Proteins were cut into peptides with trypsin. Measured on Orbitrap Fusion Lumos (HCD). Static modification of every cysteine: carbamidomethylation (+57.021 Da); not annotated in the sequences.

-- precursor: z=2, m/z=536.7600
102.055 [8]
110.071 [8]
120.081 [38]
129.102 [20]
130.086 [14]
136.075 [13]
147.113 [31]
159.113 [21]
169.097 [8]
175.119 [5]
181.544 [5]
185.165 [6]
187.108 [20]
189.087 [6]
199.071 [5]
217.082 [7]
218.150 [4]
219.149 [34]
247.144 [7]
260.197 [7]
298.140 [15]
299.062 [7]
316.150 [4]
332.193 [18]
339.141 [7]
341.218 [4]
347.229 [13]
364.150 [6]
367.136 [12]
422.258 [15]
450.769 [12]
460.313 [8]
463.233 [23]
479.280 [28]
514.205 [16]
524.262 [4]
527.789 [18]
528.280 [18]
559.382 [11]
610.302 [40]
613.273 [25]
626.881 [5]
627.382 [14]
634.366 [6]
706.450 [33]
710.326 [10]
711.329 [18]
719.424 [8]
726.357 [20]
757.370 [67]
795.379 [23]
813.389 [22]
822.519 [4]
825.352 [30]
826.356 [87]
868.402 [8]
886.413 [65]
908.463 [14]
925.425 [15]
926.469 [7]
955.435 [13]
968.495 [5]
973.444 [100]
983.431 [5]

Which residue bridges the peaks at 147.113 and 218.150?
Between the peaks lies a gap of 71.037, matching alanine (A), for which the residue mass is 71.037.

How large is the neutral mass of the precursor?
Using (m/z − 1.00728) × 2, the mass is 1071.505 Da.

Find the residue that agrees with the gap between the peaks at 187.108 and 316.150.
The match is glutamate (E): gap 129.042, residue mass 129.043.

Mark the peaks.
imm. E = 102.055, imm. F = 120.081, y1-H2O = 129.102, y1-NH3 = 130.086, y1 = 147.113, a2 = 159.113, b2-H2O = 169.097, b2 = 187.108, internal SE-CO = 189.087, internal SE-H2O = 199.071, internal SE = 217.082, y2 = 218.150, b3-H2O = 298.140, b3 = 316.150, y3 = 332.193, internal SEF = 364.150, y4 = 463.233, y5 = 610.302, y6 = 757.370, y7-H2O = 868.402, y7 = 886.413, y8-H2O = 955.435, y8 = 973.444

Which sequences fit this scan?
VSEFFMNAK 0.99

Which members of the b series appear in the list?
b2 and b3.

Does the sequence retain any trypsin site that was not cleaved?
No missed cleavages.

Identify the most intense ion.
The peak at m/z 973.444 belongs to y8, i.e. the last 8 residues (SEFFMNAK), charge 1+.

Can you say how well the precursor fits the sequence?
m/z calculated: 536.7602. Resulting error: -0.4 ppm.